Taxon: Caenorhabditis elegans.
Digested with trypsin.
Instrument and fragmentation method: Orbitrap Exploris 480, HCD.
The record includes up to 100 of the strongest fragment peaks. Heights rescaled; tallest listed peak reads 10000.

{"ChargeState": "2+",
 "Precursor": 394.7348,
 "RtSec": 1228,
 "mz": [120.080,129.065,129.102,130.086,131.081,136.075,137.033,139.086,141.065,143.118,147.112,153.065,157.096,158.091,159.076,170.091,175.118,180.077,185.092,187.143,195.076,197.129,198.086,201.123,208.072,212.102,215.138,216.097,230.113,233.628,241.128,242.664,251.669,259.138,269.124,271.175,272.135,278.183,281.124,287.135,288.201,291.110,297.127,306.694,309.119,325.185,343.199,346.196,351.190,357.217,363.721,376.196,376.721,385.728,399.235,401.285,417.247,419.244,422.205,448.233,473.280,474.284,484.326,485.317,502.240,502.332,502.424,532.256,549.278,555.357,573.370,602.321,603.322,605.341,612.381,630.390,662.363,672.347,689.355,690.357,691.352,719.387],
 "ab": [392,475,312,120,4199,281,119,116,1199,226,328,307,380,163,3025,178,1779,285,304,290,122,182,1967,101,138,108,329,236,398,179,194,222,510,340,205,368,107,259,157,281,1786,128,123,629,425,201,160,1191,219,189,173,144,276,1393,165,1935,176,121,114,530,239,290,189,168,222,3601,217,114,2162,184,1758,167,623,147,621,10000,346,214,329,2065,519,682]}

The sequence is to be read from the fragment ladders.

The uncharged mass of the precursor at m/z 394.7348 (2+) is 787.455 Da.

Reading the y ions from the C-terminus, with water plus a proton (19.018) as the start:
y1 175.118: +156.100 = R
y2 288.201: +113.083 = L/I
y3 401.285: +113.084 = L/I
y4 502.332: +101.047 = T
y5 573.370: +71.038 = A
y6 630.390: +57.020 = G
How far from the last y ion to MH+? 158.07 = a gap, perhaps A + S, or G + T

With a proton (1.007) as the starting point, the b ladder from the N-terminus reads:
b2 159.076: +158.069 = a gap, perhaps A + S, or G + T
b3 216.097: +57.021 = G
b4 287.135: +71.038 = A

What the steps support is [gap 158.069]GATLLR; they leave the rest open. L stands for leucine or isoleucine, which have the same mass.

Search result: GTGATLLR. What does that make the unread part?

158.069: GT, 158.069 by calculation
Its calculated mass is 787.455 Da, and the precursor gives 787.455.

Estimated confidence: almost certain
Fragment ions: 129.065 internal GA, 131.081 a2, 141.065 b2-18, 158.091 y1-17, 159.076 b2, 175.118 y1, 187.143 internal TL-28, 197.129 internal TL-18, 198.086 b3-18, 212.102 internal TGA-18, 215.138 internal TL, 216.097 b3, 230.113 internal TGA, 242.664 y4-18(2+), 251.669 y4(2+), 259.138 a4, 269.124 b4-18, 271.175 y2-17, 278.183 y5-18(2+), 287.135 b4, 288.201 y2, 306.694 y6-18(2+), 357.217 y7-18(2+), 385.728 precursor-18(2+), 401.285 y3, 484.326 y4-18, 502.332 y4, 555.357 y5-18, 573.370 y5, 612.381 y6-18, 630.390 y6